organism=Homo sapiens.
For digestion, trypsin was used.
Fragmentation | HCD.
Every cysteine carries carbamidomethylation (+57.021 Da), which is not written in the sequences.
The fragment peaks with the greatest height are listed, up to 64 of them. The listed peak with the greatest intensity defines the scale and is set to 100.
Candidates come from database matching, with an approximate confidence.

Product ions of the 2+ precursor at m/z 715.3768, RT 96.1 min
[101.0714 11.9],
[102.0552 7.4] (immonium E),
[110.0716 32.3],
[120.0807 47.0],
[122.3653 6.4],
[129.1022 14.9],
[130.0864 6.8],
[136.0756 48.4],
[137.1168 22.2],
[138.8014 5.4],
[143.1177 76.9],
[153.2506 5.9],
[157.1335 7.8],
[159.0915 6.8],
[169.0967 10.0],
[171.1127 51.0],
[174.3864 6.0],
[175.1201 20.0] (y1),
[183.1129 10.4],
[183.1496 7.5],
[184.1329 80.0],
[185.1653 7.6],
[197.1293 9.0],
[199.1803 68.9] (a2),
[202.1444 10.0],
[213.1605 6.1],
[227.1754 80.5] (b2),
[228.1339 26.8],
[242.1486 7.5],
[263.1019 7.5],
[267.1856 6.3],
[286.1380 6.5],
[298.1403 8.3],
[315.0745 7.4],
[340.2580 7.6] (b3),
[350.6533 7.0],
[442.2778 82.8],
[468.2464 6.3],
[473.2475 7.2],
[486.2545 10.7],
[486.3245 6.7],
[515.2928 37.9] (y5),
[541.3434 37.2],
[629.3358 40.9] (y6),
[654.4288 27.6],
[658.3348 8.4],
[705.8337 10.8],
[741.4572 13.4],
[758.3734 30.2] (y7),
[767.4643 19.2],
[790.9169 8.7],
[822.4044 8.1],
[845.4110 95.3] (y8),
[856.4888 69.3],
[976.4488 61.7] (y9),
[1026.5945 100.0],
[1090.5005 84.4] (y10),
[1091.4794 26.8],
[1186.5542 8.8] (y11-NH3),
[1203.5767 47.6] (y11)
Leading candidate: LLLNMSENPTAAR [high, 99%]
Molecular formula: C60H104N18O20S | Calculated monoisotopic mass: 1428.7395 Da | Precursor error: -0.3 ppm | Share of listed intensity explained: 37% | Bonds covered: 8 of 12 | Residues whose order the peaks leave open: P9-A12